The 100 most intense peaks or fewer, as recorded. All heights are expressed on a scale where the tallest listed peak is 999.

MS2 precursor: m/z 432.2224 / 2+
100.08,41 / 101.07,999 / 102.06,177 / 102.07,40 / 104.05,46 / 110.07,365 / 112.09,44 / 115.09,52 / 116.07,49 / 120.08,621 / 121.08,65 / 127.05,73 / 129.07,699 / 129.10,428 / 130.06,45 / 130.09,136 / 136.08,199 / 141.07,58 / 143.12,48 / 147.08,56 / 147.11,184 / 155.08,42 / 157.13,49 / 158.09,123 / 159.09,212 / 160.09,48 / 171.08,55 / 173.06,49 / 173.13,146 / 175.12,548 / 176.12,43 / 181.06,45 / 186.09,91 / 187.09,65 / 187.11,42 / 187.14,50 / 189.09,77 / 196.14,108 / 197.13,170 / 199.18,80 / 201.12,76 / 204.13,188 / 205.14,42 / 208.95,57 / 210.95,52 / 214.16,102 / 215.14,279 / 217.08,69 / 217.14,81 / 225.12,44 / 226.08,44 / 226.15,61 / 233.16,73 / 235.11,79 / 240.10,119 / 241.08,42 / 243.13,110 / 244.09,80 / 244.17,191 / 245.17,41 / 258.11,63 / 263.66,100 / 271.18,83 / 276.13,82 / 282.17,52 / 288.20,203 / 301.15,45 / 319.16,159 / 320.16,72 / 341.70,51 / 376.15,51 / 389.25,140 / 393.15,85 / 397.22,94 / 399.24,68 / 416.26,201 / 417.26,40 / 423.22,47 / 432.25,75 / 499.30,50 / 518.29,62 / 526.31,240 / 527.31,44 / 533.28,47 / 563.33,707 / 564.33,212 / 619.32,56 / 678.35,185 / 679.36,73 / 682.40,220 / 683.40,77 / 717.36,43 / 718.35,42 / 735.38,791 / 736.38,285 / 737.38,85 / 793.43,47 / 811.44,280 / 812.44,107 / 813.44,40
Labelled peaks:
  175.12 y1 +R
  288.20 y2 +L
  416.26 y3 +Q
  563.33 y4 +F
  282.17 y4²⁺
  678.35 y5 +D
  735.38 y6 +G
  129.07 b2 +GA
  186.09 b3 +G
  271.18 y2-NH3
  399.24 y3-NH3
  717.36 y6-H2O
  718.35 y6-NH3
  101.07 a2
  158.09 a3
  423.22 p-H2O²⁺
  173.06 internal-GD
  244.09 internal-AGD
  276.13 internal-FQ
  112.09 Imm-R-NH3
  120.08 Imm-F
  102.07 a2+i
  121.08 Imm-F+i
  176.12 y1+i
  417.26 y3+i
  564.33 y4+i
  679.36 y5+i
  736.38 y6+i
  737.38 y6+2i
Peptide: GAGDFQLR
Conf.: 0.99
Modified residues: none | Molecular formula: C37H58N12O12 | Precursor mass error: +0.6 ppm | Intensity explained: 48% | Measured neutral mass: 862.430 Da

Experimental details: The analysed material came from Drosophila melanogaster. Cleaved with trypsin. MS/MS on Q Exactive, fragmentation by HCD.